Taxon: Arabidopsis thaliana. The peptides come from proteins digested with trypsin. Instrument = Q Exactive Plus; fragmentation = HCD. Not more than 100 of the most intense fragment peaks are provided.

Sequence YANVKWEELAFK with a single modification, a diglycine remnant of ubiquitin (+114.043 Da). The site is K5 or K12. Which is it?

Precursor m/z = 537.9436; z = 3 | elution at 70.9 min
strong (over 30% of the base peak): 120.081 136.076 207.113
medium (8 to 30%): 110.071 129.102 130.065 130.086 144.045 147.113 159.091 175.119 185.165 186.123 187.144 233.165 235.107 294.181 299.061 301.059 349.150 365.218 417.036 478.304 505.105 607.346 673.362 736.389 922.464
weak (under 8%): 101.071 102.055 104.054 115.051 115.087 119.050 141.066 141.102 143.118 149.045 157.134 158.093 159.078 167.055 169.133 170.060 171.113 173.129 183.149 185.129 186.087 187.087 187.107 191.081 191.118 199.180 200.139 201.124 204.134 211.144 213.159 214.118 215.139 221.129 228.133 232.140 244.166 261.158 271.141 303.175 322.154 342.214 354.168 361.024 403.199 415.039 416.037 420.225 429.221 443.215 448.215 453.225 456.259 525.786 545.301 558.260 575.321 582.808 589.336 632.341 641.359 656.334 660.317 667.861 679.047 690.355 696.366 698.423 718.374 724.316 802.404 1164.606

The modification is assigned to K5: YANVK[+114.0429]WEELAFK. Modification at K5 explains y1 at 147.113, y6 at 736.389 and y7 at 922.464; modification at K12 does not.

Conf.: 0.99
Ion assignments:
102.06 Imm-E
120.08 Imm-F
129.10 y1-H2O
130.09 y1-NH3
136.08 Imm-Y
147.11 y1
157.13 internal-LA-CO
158.09 internal-AN-CO
159.09 Imm-W
185.13 internal-LA
186.09 internal-AN
186.12 internal-NV-CO
207.11 a2
214.12 internal-NV
235.11 b2
294.18 y2
342.21 internal-VK[+114.0429]
349.15 b3
365.22 y3
420.23 a4
429.22 internal-K[+114.0429]W
443.22 internal-EELA
448.22 b4
453.23 y7-NH3^2
456.26 internal-NVK[+114.0429]
478.30 y4
582.81 y8^2
589.34 y5-H2O
607.35 y5
632.34 y9^2
690.36 b5
718.37 y6-H2O
736.39 y6
922.46 y7
1164.61 y8